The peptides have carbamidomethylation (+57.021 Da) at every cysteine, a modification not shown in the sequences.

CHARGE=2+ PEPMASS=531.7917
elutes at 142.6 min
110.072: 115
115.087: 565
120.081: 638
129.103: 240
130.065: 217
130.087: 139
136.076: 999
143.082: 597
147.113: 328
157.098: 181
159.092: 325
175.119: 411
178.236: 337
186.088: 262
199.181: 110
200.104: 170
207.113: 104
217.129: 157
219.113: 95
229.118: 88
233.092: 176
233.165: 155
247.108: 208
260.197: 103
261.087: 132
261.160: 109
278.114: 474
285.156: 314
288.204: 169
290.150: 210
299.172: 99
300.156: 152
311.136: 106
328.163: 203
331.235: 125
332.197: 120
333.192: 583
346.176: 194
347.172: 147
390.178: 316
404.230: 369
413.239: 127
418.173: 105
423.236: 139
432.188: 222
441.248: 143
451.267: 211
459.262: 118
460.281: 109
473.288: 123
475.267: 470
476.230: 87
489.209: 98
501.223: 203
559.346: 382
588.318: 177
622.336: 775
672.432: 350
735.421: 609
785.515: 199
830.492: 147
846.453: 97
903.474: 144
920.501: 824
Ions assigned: 147.113 -> y1, 333.192 -> y2, 404.230 -> y3, 475.267 -> y4, 622.336 -> y5, 735.421 -> y6, 920.501 -> y8, 143.082 -> b1, 200.104 -> b2, 328.163 -> b3, 441.248 -> b4, 588.318 -> b5, 129.103 -> y1-18, 130.087 -> y1-17, 846.453 -> y7-17, 903.474 -> y8-17, 311.136 -> b3-17, 423.236 -> b4-18, 115.087 -> a1, 186.088 -> internal GQ, 219.113 -> internal FA, 233.165 -> internal IF-28, 261.160 -> internal IF, 290.150 -> internal FAA, 299.172 -> internal GQI, 332.197 -> internal IFA, 476.230 -> internal FAAW, 120.081 -> imm(F), 159.092 -> imm(W)
Best candidate: [Carbamyl]-VGQIFAAWK [85%]
PTMs: carbamylation on the N-terminus | Calculated mass: 1061.5658 Da | Precursor error: +2.9 ppm | Share of listed intensity explained: 54% | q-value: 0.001 | Neutral mass: 1061.569 Da | Stretches of unproven order: none

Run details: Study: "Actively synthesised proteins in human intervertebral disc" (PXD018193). Derived from Homo sapiens. The sample: material: nucleus pulposus; treatment: ex vivo explant culture with heavy arginine and lysine in hypoxia (1% oxygen); time: 7 days; medium: arginine- and lysine-free alpha-MEM with 10% dialysed FBS, Arg6 and Lys4. The proteins were cleaved with trypsin. Tandem mass spectra were obtained on Orbitrap Fusion Lumos by means of HCD fragmentation.